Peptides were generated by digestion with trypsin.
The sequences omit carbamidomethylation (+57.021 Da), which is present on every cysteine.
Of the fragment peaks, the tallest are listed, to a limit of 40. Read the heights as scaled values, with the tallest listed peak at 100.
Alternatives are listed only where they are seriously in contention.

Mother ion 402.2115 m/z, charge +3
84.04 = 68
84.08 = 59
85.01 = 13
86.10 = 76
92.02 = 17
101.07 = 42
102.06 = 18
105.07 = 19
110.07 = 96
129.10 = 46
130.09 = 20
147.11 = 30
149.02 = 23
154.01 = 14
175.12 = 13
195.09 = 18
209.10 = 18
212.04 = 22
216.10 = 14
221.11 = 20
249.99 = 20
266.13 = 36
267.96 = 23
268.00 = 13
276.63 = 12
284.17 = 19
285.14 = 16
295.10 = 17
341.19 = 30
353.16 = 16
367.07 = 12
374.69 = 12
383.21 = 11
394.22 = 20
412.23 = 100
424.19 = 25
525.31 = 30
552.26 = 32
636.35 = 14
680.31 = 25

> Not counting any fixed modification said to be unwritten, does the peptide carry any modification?
None to report.

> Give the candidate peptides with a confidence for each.
SQHAQQLAGHK (99%)

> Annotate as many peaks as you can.
412.23: y4 | 110.07: imm H | 86.10: imm L/I | 84.04: imm Q-17 | 84.08: imm K-17 | 129.10: y1-18 | 101.07: imm Q | 266.13: int(QH) | 552.26: b5 | 341.19: y3 | 525.31: y5 | 147.11: y1 | 424.19: b4 | 680.31: b6 | 394.22: y4-18 | 130.09: y1-17 | 284.17: y2 | 209.10: int(HA) | 195.09: int(GH) | 353.16: b3 | 216.10: b2 | 636.35: y6-17 | 276.63: b5^2+

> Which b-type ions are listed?
b2, b3, b4, b5 and b6.

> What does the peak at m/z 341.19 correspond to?
m/z: 341.19 | Ion: y3 | Description: the last 3 residues (GHK), charge 1+

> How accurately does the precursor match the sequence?
The deviation from the calculated m/z of 402.2109 is +1.5 ppm.

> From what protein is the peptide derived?
Protein SIEVE ELEMENT OCCLUSION B (SEOB, Q9SS87), residues 7 to 17 (shared; other genes: 1).